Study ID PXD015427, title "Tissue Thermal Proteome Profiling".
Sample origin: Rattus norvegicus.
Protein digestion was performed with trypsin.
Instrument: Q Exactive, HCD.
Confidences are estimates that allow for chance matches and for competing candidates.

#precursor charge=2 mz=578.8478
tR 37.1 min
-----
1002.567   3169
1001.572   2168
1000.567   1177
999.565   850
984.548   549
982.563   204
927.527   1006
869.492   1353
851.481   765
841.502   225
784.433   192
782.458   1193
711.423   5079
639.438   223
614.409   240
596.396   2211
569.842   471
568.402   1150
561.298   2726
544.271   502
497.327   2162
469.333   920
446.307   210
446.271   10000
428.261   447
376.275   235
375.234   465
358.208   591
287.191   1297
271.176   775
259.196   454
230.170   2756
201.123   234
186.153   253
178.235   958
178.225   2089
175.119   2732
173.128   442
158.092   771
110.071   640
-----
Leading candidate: [+229.1629]-GPLVN[+0.9840]ASLR
Probability correct: 0.99
Runners-up: none
Mass error: -0.4 ppm | Explained intensity: 74% | Cleavages seen: 7 of 8 | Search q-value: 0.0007 | Order not fixed by the main ion series: P2-L3
Assignments: 158.092 is y1-NH3, 173.128 is internal SL-CO, 175.119 is y1, 201.123 is internal SL, 230.170 is cleaved tag, 259.196 is a1, 271.176 is y2-NH3, 287.191 is b1, 358.208 is y3-NH3, 375.234 is y3, 428.261 is y4-H2O, 446.271 is y4, 469.333 is a3, 497.327 is b3, 544.271 is y5-NH3, 561.298 is y5, 568.402 is a4, 569.842 is precursor-H2O(2+), 596.396 is b4, 711.423 is b5, 782.458 is b6, 841.502 is a7, 851.481 is b7-H2O, 869.492 is b7